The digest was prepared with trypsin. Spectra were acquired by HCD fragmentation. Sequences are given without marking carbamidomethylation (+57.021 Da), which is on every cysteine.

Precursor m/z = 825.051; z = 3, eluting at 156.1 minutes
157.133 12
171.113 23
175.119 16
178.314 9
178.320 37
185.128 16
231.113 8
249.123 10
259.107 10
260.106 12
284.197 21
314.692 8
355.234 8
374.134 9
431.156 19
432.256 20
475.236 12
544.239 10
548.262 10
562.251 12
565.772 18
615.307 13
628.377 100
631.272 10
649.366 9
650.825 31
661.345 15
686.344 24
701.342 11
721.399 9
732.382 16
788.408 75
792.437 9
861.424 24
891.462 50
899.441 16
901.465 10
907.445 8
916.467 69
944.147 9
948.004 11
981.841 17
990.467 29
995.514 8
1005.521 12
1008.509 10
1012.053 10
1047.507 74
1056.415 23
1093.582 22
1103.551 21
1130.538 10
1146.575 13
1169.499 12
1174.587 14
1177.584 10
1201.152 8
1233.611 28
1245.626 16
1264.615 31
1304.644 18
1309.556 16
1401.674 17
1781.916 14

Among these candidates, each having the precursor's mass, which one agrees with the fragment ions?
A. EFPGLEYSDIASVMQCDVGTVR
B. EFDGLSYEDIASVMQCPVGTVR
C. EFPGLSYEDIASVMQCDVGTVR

It is B, EFDGLSYEDIASVMQCPVGTVR.

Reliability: 0.99
Matched peaks: 157.133 IA-CO internal; 171.113 GL internal; 175.119 y1; 185.128 IA internal; 249.123 a2; 259.107 b2-H2O; 260.106 MQ internal; 314.692 y6(2+); 374.134 b3-H2O; 431.156 b4-H2O; 432.256 y4; 544.239 b5-H2O; 562.251 b5; 628.377 y6; 631.272 b6-H2O; 788.408 y7; 899.441 y8-NH3; 916.467 y8; 1047.507 y9; 1056.415 b9; 1146.575 y10; 1169.499 b10; 1233.611 y11; 1304.644 y12; 1309.556 b12-H2O